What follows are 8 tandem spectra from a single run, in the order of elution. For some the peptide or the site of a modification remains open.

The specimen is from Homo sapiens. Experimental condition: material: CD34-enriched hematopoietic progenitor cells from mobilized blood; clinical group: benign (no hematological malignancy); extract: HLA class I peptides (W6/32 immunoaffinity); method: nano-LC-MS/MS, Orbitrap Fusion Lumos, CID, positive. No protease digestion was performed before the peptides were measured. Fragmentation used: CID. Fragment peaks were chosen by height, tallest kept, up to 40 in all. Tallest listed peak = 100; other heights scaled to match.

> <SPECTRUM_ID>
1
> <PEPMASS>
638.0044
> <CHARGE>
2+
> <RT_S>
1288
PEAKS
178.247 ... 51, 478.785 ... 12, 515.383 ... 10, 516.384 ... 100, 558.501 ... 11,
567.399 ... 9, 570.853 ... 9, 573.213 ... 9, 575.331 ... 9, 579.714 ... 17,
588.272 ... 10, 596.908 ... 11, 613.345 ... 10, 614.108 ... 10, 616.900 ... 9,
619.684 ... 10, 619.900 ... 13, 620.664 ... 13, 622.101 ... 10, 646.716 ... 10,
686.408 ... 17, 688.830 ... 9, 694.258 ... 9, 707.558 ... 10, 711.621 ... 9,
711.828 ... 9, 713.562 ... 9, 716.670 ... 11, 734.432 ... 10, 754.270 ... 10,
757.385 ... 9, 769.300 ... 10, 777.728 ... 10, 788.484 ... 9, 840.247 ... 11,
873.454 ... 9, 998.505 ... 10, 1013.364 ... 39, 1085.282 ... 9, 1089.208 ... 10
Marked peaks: no assignments
ID: no reliable match
Neutral mass: 1273.994 Da

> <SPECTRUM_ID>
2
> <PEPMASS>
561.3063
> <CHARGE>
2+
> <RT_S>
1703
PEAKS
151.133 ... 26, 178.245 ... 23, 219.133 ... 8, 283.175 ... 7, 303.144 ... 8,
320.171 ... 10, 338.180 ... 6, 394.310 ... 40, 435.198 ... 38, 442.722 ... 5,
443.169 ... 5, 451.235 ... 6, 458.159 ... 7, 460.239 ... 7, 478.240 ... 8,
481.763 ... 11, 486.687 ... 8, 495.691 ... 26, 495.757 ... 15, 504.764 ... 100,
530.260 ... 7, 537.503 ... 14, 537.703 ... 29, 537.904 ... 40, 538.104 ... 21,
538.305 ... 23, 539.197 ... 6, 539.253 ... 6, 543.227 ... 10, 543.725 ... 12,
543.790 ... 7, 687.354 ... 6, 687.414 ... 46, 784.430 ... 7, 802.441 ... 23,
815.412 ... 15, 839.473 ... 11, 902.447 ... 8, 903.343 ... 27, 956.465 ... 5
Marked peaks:
687.414  y6
802.441  y7
320.171  b2
435.198  b3
460.239  b7^2
495.757  b8^2
784.430  y7-H2O
303.144  b2-NH3
687.354  b5-NH3
815.412  b6-NH3
902.447  b7-NH3
451.235  b7-H2O^2
ID: YRDRIQSAL
Conf.: 0.75
Other candidates: YRDIRQSAL (0.15)
The order of two neighbouring residues is in doubt.
Neutral mass: 1120.598 Da

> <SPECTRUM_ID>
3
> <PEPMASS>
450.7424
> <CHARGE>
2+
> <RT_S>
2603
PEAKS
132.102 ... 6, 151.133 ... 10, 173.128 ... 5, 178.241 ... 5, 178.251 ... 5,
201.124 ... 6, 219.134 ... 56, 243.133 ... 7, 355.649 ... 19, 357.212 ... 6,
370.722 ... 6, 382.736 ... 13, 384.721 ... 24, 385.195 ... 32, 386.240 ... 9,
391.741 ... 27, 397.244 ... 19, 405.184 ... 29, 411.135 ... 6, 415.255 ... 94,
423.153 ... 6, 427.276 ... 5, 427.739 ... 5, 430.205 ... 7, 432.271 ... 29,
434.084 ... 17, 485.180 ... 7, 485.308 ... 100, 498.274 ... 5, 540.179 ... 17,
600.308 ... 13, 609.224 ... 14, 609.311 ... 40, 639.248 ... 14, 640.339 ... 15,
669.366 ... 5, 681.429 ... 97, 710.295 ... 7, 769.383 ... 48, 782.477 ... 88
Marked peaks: no assignments
ID: unassigned
Neutral mass: 899.470 Da
Seems to contain ions of: KLGSVPVTV/2 at m/z 450.28, with y2 219.134, b4 386.240, y4 415.255, b5 485.308, b7 681.429, b8 782.477

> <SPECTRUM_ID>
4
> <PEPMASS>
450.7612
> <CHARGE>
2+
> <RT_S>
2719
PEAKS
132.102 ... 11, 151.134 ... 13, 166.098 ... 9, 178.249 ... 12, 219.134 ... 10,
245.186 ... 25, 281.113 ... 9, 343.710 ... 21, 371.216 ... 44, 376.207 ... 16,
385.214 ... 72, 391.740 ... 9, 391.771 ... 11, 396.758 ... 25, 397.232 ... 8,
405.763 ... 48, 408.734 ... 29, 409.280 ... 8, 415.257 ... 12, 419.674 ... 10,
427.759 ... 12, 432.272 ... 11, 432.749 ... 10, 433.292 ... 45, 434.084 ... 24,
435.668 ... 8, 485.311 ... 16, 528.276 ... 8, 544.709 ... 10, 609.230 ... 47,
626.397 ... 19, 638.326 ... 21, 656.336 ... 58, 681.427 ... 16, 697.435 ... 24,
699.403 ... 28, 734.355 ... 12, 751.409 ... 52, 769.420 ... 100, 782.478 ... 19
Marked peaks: no assignments
ID: unidentified
Neutral mass: 899.508 Da

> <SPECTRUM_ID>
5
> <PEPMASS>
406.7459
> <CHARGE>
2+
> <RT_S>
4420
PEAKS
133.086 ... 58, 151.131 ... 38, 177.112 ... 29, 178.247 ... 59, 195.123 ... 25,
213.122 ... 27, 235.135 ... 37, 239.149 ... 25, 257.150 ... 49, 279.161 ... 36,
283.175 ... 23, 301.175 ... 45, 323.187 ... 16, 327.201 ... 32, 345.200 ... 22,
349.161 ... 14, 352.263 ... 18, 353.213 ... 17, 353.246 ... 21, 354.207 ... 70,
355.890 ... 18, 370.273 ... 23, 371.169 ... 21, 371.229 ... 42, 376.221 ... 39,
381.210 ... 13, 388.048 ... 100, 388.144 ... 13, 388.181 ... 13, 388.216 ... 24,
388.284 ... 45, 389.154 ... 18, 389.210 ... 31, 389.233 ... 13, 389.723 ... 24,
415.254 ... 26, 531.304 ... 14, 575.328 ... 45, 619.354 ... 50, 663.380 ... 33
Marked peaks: no assignments
ID: none found
Neutral mass: 811.477 Da

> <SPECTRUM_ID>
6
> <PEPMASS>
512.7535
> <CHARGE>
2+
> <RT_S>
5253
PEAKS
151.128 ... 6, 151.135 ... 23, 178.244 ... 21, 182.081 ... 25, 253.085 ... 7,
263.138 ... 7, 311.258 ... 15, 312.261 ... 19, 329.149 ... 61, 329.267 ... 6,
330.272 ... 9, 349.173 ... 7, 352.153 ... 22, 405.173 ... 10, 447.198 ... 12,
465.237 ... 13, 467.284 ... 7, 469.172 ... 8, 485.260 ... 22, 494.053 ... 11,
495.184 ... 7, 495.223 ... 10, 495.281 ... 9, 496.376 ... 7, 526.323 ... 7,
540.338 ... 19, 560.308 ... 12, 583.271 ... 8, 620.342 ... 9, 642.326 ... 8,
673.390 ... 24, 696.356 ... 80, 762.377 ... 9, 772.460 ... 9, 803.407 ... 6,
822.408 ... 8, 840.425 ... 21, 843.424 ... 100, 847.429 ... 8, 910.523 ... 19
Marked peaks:
182.081  y1
329.149  y2
583.271  b6
696.356  b7
843.424  b8
ID: DPLDAAIFY
Conf.: 0.70
Other candidates: PENELLFY (0.10)
More than one peptide fits the precursor and some of the fragments.
Neutral mass: 1023.492 Da

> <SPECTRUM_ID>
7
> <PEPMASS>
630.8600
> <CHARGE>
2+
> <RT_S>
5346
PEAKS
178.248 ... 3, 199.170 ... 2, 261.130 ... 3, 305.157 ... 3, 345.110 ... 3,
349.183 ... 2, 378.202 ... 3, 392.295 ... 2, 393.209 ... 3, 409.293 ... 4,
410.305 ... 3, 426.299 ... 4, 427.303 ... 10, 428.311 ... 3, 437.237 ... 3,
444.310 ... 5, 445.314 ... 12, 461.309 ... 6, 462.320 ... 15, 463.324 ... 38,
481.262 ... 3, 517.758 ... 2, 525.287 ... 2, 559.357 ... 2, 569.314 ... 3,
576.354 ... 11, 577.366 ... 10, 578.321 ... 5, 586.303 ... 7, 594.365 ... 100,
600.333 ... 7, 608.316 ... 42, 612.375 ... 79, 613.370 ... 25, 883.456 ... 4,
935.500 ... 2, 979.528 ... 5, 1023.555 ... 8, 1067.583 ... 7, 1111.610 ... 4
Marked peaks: no assignments
ID: no reliable match
Neutral mass: 1259.705 Da

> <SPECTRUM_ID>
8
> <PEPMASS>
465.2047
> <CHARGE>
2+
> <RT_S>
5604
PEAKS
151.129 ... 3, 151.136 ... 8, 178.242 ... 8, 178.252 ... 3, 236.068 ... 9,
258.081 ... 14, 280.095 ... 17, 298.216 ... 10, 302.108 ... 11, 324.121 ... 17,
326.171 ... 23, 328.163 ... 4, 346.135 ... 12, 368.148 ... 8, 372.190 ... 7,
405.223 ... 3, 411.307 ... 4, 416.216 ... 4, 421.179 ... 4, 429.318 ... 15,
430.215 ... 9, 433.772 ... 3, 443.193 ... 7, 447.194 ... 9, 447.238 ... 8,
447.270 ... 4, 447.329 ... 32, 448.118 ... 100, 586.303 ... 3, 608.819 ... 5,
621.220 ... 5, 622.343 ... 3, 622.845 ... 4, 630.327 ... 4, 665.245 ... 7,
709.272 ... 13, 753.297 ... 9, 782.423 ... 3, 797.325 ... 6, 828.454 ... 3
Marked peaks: no assignments
ID: no confident match
Neutral mass: 928.395 Da